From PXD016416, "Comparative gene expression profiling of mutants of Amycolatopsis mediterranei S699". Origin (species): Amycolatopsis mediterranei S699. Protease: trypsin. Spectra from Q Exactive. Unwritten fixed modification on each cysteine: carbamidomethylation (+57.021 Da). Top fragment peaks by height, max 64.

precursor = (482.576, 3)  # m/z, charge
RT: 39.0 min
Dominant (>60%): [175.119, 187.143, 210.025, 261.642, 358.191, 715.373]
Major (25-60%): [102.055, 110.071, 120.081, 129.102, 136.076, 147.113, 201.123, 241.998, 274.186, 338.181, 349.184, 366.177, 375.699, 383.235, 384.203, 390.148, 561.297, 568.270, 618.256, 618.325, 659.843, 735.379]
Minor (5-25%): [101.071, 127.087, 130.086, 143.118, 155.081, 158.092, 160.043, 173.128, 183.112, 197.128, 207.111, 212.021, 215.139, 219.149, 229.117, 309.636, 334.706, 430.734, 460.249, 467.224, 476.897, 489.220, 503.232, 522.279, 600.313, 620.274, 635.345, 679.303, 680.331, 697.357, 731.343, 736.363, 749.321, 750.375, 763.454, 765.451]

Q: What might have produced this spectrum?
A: DHHVEIPGTGEVR
Estimated confidence: 99%
Close rivals: -

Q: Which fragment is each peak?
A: 715.373: y7, 175.119: y1, 358.191: y7++, 618.256: b5, 390.148: b3, 618.325: y6, 349.184: y7-H2O++, 110.071: immonium H, 274.186: y2, 561.297: y5, 102.055: immonium E, 366.177: b6++, 489.220: b4, 731.343: b6, 697.357: y7-H2O, 460.249: y4, 600.313: y6-H2O, 309.636: b5++, 476.897: parent-NH3+++, 503.232: internal HHVE, 158.092: y1-NH3

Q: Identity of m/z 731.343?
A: The signal at m/z 731.343 is annotated b6: the first 6 residues (DHHVEI), charge 1+.

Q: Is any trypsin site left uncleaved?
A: It has none.